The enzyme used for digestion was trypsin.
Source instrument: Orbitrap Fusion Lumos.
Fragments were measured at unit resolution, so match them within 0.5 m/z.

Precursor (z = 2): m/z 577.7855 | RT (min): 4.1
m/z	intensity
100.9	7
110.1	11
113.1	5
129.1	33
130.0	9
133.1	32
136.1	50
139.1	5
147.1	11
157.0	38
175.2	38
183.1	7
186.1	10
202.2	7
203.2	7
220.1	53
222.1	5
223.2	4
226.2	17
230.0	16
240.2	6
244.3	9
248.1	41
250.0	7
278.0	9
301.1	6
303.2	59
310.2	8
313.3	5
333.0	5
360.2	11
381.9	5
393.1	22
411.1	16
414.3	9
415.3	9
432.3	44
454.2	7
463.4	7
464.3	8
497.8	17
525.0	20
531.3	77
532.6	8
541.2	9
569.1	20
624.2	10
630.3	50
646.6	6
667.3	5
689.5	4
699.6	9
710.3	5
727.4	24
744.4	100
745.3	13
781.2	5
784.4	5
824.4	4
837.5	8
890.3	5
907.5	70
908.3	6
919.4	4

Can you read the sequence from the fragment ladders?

The uncharged mass of the precursor at m/z 577.7855 (2+) is 1153.556 Da.

y ions, from the C-terminus, starting at water plus a proton (19.018):
y1 175.2: +156.2 = R
y2 303.2: +128.0 = K/Q
y3 432.3: +129.1 = E
y4 531.3: +99.0 = V
y5 630.3: +99.0 = V
y6 744.4: +114.1 = N
y7 907.5: +163.1 = Y
How far from the last y ion to MH+? 247.1 = a gap consistent with C(+57.02) + S

Take a proton (1.007) as the start and read the b series from the N-terminus:
b2 248.1: +247.1 = a gap consistent with C(+57.02) + S
b3 411.1: +163.0 = Y
b4 525.0: +113.9 = N
b5 624.2: +99.2 = V

Combined: {247.1}YNVVE(K/Q)R. These steps give only the mass of each gap.

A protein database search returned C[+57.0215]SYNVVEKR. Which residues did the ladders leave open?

Gap 247.1 -> C[+57.0215]S (247.063)
Whole peptide: calculated 1153.555 Da, measured 1153.556.

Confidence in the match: 0.99
Assigned peaks: 175.2 y1 | 303.2 y2 | 432.3 y3 | 531.3 y4 | 630.3 y5 | 744.4 y6 | 907.5 y7 | 497.8 y8++ | 248.1 b2 | 411.1 b3 | 525.0 b4 | 624.2 b5 | 157.0 y1-H2O | 414.3 y3-H2O | 727.4 y6-NH3 | 230.0 b2-H2O | 393.1 b3-H2O | 133.1 a1 | 220.1 a2 | 824.4 a7 | 569.1 prec-H2O++ | 136.1 imm. Y | 745.3 y6 iso1 | 908.3 y7 iso1